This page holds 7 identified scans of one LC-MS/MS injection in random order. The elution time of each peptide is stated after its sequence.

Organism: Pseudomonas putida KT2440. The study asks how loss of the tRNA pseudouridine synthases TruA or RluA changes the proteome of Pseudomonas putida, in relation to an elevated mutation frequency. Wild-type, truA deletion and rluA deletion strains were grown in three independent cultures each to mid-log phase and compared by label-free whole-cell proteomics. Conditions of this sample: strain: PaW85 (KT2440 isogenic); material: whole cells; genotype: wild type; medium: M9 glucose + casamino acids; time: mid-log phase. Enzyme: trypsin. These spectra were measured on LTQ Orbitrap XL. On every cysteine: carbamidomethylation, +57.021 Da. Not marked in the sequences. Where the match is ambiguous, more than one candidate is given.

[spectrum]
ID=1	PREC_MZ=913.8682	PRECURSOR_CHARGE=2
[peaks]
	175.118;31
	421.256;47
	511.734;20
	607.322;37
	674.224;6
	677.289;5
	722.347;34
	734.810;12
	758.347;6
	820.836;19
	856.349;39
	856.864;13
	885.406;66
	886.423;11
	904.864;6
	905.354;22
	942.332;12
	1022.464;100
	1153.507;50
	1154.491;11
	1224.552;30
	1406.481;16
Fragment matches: 175.118 y1 +R; 421.256 y3 +FV; 607.322 y5 +AD; 722.347 y6 +D; 885.406 y7 +Y; 1022.464 y8 +H; 511.734 y8^2; 1153.507 y9 +M; 1224.552 y10 +A; 677.289 y11^2 +E; 734.810 y12^2 +D; 820.836 y14^2 +GD; 856.349 y15^2 +A; 674.224 b7; 942.332 b9 +MH; 1406.481 b13; 904.864 parent-H2O^2; 905.354 parent-NH3^2
Top hit: DAGDDEAMHYDADFVR
Confidence in the match: 99%
Recorded at 127.4 min

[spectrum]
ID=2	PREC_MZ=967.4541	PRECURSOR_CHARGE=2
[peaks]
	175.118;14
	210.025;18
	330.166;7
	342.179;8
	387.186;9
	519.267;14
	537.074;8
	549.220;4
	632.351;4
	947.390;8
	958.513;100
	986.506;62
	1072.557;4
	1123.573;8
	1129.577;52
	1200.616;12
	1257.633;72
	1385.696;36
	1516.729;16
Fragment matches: 175.118 y1 +R; 519.267 y4 +NMV; 632.351 y5 +I; 958.513 y9; 1072.557 y10 +N; 1129.577 y11 +G; 1200.616 y12 +A; 1257.633 y13 +G; 1385.696 y14 +Q; 1516.729 y15 +M; 549.220 b6
Top hit: GATGMMQGAGNPSAAINMVR
Confidence in the match: 99%
Recorded at 145.3 min

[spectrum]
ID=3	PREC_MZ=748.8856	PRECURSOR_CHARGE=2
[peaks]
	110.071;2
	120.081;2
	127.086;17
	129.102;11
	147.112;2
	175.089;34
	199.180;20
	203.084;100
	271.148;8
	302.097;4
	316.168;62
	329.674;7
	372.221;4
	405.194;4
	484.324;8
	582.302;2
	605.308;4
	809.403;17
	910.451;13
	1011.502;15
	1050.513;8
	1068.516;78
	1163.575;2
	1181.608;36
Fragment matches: 147.112 y1 +K; 405.194 y3 +EE; 605.308 y5 +TV; 809.403 y7 +GF; 910.451 y8 +T; 1011.502 y9 +T; 1068.516 y10 +G; 1181.608 y11 +I; 203.084 b2 +AM; 316.168 b3 +I; 129.102 y1-H2O; 1050.513 y10-H2O; 582.302 y11-H2O^2; 175.089 a2; 120.081 F immonium
Top hit: AMIIGTTGFTVEEK
Confidence in the match: 99%
Recorded at 154.8 min

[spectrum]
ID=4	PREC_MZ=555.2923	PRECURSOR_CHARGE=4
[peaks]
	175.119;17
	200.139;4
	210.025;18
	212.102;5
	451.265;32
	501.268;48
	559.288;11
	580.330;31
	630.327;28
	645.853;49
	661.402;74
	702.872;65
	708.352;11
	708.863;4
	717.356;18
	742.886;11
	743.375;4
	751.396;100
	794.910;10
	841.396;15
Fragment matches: 175.119 y1 +R; 451.265 y3 +LY; 661.402 y5 +PI; 580.330 y9^2; 645.853 y10^2 +M; 702.872 y11^2 +N; 751.396 y12^2 +P; 501.268 y12^3; 794.910 y13^2 +S; 200.139 b2 +AK; 559.288 b5 +IDM; 630.327 b6 +A; 717.356 b7 +S; 742.886 y12-NH3^2; 212.102 internal-PN
Top hit: AKIDMASPNMNLRDPILYR
Confidence in the match: 99%
Recorded at 147.9 min

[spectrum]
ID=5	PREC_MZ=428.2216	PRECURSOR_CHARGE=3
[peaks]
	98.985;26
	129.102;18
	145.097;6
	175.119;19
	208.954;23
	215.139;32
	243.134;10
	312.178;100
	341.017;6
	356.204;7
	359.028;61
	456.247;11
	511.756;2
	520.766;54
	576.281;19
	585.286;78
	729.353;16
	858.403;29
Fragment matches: 175.119 y1 +R; 312.178 y2 +H; 356.204 y5^2 +KRD; 456.247 y7^2 +AE; 520.766 y8^2 +E; 585.286 y9^2 +E; 243.134 b2 +IE; 511.756 y8-H2O^2; 576.281 y9-H2O^2; 215.139 a2
Top hit: IEEAEKRDHR
Confidence in the match: 99%
Recorded at 22.5 min

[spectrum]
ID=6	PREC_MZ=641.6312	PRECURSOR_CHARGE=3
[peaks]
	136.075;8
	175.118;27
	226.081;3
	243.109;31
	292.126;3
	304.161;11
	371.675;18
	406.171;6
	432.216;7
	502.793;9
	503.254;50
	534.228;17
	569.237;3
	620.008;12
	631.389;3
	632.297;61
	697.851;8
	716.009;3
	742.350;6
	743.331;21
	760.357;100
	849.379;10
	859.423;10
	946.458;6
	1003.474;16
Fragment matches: 175.118 y1 +R; 304.161 y2 +E; 432.216 y3 +Q; 503.254 y4 +A; 632.297 y5 +E; 760.357 y6 +Q; 859.423 y7 +V; 946.458 y8 +S; 1003.474 y9 +G; 243.109 b2 +NQ; 406.171 b3 +Y; 534.228 b4 +Q; 849.379 b7 +VSE; 742.350 y6-H2O; 743.331 y6-NH3; 371.675 y6-H2O^2; 226.081 b2-NH3; 292.126 internal-QY; 136.075 Y immonium
Top hit: NQYQVSEAGSVQEAQER
Confidence in the match: 99%
Recorded at 79.1 min

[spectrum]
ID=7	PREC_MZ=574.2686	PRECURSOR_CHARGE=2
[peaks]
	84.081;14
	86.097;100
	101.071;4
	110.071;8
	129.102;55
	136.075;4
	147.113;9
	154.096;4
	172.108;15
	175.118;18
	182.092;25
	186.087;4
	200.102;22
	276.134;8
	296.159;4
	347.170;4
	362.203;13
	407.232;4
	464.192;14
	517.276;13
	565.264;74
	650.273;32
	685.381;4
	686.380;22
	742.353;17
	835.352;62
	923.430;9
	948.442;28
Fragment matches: 175.118 y1 +R; 464.192 y3 +CE; 650.273 y4 +W; 835.352 y6 +GQ; 948.442 y7 +I; 200.102 b2 +QA; 182.092 b2-H2O; 296.159 b3-NH3; 101.071 a1; 172.108 a2; 565.264 parent-H2O^2; 186.087 internal-GQ; 86.097 L/I immonium
Top hit: QAIGQWCER
Confidence in the match: 99%
Recorded at 87.2 min